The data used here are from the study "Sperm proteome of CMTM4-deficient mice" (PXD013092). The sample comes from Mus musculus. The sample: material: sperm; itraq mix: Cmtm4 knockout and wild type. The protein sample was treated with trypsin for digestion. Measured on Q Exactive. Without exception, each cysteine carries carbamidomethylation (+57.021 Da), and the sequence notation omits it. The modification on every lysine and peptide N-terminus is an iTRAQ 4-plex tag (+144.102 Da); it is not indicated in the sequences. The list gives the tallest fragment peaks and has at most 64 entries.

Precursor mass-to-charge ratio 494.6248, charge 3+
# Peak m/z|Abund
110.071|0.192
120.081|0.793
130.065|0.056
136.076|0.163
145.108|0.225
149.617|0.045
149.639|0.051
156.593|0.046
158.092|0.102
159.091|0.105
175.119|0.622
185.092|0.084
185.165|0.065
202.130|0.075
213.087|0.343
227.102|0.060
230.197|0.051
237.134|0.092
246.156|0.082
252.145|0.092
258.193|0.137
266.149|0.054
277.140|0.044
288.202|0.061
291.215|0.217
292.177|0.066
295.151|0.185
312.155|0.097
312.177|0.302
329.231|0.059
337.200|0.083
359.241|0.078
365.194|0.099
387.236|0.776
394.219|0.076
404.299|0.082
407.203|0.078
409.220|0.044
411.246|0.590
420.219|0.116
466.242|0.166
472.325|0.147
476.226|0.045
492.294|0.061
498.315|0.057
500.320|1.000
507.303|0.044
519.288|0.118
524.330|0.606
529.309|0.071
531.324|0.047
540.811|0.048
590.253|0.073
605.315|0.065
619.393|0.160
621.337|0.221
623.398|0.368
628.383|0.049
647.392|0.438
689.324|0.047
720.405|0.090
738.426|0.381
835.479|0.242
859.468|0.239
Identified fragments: [(175.119, "y1 +R"), (312.177, "y2 +H"), (156.593, "y2²⁺"), (411.246, "y3 +V"), (524.330, "y4 +L"), (623.398, "y5 +V"), (738.426, "y6 +D"), (835.479, "y7 +P"), (258.193, "b1 +L"), (387.236, "b2 +E"), (500.320, "b3 +I"), (647.392, "b4 +F"), (859.468, "b6 +PD"), (158.092, "y1-NH3"), (295.151, "y2-NH3"), (394.219, "y3-NH3"), (507.303, "y4-NH3"), (230.197, "a1"), (359.241, "a2"), (472.325, "a3"), (619.393, "a4"), (185.092, "int. PD-CO"), (213.087, "int. PD"), (237.134, "int. VH"), (312.155, "int. PDV"), (110.071, "H immonium"), (120.081, "F immonium"), (145.108, "whole tag")]
Possible peptides:
1. LEIFPDVLVHR - 0.99
Modified residues: only the fixed ones
Mass error: +0.1 ppm